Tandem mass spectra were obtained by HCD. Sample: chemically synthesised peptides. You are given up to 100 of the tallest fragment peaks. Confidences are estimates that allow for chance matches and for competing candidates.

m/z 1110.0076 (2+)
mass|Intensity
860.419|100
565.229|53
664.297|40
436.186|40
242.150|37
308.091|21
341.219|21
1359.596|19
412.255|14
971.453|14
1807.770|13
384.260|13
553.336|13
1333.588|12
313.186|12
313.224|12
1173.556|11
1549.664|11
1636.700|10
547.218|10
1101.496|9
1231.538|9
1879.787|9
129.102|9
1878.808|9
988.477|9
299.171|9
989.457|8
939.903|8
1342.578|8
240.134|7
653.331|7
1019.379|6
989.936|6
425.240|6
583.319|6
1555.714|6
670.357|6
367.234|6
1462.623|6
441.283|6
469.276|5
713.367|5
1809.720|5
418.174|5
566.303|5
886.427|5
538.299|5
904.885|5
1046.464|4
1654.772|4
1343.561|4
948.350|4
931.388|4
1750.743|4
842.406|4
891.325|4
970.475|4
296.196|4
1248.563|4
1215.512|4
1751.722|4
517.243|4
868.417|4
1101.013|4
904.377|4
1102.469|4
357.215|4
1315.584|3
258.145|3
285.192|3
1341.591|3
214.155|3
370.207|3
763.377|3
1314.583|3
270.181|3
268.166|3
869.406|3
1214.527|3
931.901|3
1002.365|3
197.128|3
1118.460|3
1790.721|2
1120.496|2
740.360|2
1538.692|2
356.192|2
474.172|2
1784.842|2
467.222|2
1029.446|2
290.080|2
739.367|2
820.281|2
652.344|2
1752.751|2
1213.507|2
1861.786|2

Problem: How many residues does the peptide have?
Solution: Number of residues: 21.

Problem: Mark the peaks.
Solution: {"308.091": "y2", "436.186": "y3", "565.229": "y4", "664.297": "y5", "860.419": "y7", "988.477": "y8", "1173.556": "y10", "1333.588": "y11", "1462.623": "y12", "1549.664": "y13", "1636.700": "y14", "1750.743": "y15", "1807.770": "y16", "904.377": "y16++", "1878.808": "y17", "939.903": "y17++", "242.150": "b3", "341.219": "b4", "412.255": "b5", "469.276": "b6", "583.319": "b7", "670.357": "b8", "886.427": "b10", "1046.464": "b11", "1231.538": "b13", "1359.596": "b14", "1555.714": "b16", "1654.772": "b17", "290.080": "y2-H2O", "418.174": "y3-H2O", "547.218": "y4-H2O", "842.406": "y7-H2O", "970.475": "y8-H2O", "971.453": "y8-NH3", "1315.584": "y11-H2O", "1790.721": "y16-NH3", "1861.786": "y17-NH3", "931.388": "y17-NH3++", "652.344": "b8-H2O", "653.331": "b8-NH3", "739.367": "b9-H2O", "740.360": "b9-NH3", "868.417": "b10-H2O", "869.406": "b10-NH3", "1341.591": "b14-H2O", "1342.578": "b14-NH3", "1538.692": "b16-NH3", "214.155": "a3", "313.224": "a4", "384.260": "a5", "441.283": "a6", "1101.496": "prec-NH3++", "197.128": "internal PV", "240.134": "internal EK-H2O", "258.145": "internal EK", "270.181": "internal GIV", "296.196": "internal PVV", "357.215": "internal VEK", "425.240": "internal PVVE", "517.243": "internal VEKC[Carbamidomethyl]", "553.336": "internal PVVEK", "713.367": "internal PVVEKC[Carbamidomethyl]", "904.885": "y16++ isotope"}

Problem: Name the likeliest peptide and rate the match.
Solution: AGIVAGNSSEC[Carbamidomethyl]GQQPVVEKC[Carbamidomethyl]E 0.99

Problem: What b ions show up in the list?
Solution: b3, b4, b5, b6, b7, b8, b10, b11, b13, b14, b16 and b17.

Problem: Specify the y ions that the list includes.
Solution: y2, y3, y4, y5, y7, y8, y10, y11, y12, y13, y14, y15, y16 and y17.

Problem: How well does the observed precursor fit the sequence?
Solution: Calculated m/z: 1110.0070; error: +0.5 ppm.